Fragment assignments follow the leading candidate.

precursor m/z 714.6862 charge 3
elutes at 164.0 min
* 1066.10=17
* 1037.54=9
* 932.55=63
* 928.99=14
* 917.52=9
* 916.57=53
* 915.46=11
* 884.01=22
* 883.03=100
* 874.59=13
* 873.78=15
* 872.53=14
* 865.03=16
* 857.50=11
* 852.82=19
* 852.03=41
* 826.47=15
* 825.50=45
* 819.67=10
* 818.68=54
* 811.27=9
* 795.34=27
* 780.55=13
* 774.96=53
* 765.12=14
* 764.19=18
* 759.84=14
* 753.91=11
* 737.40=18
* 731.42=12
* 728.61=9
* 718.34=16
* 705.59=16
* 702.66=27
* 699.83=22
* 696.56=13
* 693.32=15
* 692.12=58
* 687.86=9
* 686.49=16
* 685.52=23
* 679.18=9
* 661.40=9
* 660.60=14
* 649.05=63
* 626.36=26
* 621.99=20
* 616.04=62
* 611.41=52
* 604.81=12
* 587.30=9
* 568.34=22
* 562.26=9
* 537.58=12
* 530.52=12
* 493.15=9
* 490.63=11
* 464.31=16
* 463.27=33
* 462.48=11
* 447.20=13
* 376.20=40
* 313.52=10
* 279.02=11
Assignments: y1+ at 376.20, y2+ at 562.26, y7++ at 587.30, y9++ at 718.34, y10++ at 774.96, y11++ at 825.50, y12++ at 883.03, y13++ at 932.55, b2+ at 279.02, b4+ at 493.15
Potential peptides:
* YDVDTLDM[Oxidation]VFLDHWK[TMT6plex]	99%
Elemental formula: C96[13C]4H145N20[15N]O29S
Theoretical neutral mass: 2141.0342 Da
Precursor mass error: +1.2 ppm
Intensity explained: 25%
Bond coverage: 8 of 14
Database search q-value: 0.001
Protein match: Catechol O-methyltransferase (COMT, P21964)
Species: Homo sapiens
Precursor neutral mass: 2141.037 Da

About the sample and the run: Source species: Homo sapiens. Cleaved with trypsin. Fragmentation was carried out by CID, with Orbitrap Fusion as the instrument. Fragments were measured at unit resolution, so match them within 0.5 m/z.